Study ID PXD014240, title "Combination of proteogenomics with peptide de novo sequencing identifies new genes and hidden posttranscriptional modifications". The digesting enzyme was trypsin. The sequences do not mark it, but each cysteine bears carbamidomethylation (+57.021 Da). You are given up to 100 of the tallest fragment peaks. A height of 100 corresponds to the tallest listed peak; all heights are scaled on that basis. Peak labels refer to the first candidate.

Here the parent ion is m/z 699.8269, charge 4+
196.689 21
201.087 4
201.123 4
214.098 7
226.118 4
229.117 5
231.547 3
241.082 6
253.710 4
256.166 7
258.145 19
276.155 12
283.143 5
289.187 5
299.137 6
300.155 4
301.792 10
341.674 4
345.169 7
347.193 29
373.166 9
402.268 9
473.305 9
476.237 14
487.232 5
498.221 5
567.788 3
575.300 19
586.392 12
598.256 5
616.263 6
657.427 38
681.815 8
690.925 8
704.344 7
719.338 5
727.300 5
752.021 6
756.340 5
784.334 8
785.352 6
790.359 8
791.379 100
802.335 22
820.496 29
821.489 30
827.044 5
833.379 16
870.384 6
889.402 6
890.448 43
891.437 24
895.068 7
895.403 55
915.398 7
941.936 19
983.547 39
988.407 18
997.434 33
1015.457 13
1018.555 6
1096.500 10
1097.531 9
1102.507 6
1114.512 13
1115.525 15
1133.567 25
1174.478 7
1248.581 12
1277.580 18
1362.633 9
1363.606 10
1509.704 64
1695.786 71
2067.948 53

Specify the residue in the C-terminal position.
Lysine (K).

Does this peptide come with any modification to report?
No, nothing to report.

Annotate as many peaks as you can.
201.087: EA internal, 201.123: EV-CO internal, 229.117: EV internal, 258.145: y2-H2O, 276.155: y2, 300.155: b3, 345.169: WW-CO internal, 347.193: y3, 373.166: WW internal, 476.237: y4, 487.232: DGKW internal, 575.300: y5, 681.815: y12²⁺, 704.344: y6, 791.379: y7, 890.448: y8, 895.068: y22³⁺, 1018.555: y9, 1133.567: y10, 1248.581: y11, 1362.633: y12, 1509.704: y13, 1695.786: y14, 2067.948: y16

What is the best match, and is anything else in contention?
1) IGEEDGKWWWFNDDKVSEVEAEK (99%)
Likely co-fragmented peptide: NAIGAHGGSYSVYYALALAAK, charge 3, m/z 699.70; its peaks: 289.187: y3, 402.268: y4, 473.305: y5, 586.392: y6, 657.427: y7, 820.496: y8, 1015.457: b11